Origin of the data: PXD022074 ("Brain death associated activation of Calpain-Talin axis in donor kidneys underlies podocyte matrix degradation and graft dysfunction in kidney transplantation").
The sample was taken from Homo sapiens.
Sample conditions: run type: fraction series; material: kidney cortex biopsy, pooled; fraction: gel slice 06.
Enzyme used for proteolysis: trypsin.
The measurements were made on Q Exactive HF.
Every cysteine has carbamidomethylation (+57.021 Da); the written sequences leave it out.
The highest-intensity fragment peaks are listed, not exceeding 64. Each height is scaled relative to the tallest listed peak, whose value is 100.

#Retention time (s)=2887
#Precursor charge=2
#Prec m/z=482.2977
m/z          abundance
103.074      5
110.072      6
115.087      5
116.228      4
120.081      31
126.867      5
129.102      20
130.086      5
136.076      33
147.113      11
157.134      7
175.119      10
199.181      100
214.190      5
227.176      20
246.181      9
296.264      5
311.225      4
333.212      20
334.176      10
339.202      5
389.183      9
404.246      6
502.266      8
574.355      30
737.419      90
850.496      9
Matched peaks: 129.102 is y_1-H2O, 130.086 is y_1-NH3, 136.076 is imm Y, 147.113 is y_1, 199.181 is a_2, 227.176 is b_2, 246.181 is y_2, 333.212 is y_3, 334.176 is int. LYG, 404.246 is y_4, 574.355 is y_6, 737.419 is y_7, 850.496 is y_8
Candidate: LLYGLASVK - secure
Modified residues: none; Formula: C46H78N10O12; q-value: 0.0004; Protein: Glutamyl aminopeptidase (ENPEP, Q07075); Residues: 819-827; Precursor neutral mass: 962.581 Da; Residues whose order the peaks leave open: G4-L5